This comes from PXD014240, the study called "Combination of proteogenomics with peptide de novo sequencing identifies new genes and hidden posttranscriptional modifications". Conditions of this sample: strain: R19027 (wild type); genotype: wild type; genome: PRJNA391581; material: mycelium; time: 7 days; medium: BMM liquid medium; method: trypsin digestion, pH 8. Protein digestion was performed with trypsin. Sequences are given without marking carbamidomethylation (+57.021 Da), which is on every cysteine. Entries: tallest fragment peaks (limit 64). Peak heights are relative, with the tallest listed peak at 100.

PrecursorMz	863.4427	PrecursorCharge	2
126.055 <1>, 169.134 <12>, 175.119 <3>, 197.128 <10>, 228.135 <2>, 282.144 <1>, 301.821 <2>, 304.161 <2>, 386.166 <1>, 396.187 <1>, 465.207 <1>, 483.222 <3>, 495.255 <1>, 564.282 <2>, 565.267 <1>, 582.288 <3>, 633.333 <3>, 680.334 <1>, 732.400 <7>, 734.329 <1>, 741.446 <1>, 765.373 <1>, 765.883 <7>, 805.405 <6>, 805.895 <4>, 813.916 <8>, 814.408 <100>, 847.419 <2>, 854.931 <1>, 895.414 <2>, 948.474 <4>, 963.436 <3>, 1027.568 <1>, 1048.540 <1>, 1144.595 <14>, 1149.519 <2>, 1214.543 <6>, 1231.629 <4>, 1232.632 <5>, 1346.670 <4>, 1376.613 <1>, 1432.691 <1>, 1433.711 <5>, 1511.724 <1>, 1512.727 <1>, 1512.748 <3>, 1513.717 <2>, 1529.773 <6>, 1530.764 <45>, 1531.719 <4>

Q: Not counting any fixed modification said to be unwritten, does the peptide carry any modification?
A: No.

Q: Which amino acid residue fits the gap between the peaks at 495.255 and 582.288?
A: A gap of 87.033 fits serine (S), residue mass 87.032.

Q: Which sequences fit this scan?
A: VPPSNSPVTDVSSNAVR
Confidence: almost certain

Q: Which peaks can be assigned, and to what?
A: y1 (175.119); y6 (633.333); y7 (732.400); y8 (847.419); y9 (948.474); y11 (1144.595); y12 (1231.629); y14 (1432.691); y15^2 (765.373); y16^2 (813.916); b2 (197.128); b5 (495.255); b6 (582.288); y15-NH3 (1512.727); b6-H2O (564.282); b6-NH3 (565.267); a2 (169.134); precursor-NH3^2 (854.931); internal-PPS (282.144); internal-PSNS (386.166); internal-PPSN (396.187); internal-PPSNS (483.222); y12+i (1232.632)

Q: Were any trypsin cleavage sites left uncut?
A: Missed sites: 0.

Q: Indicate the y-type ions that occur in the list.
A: y1, y6, y7, y8, y9, y11, y12, y14, y15 and y16.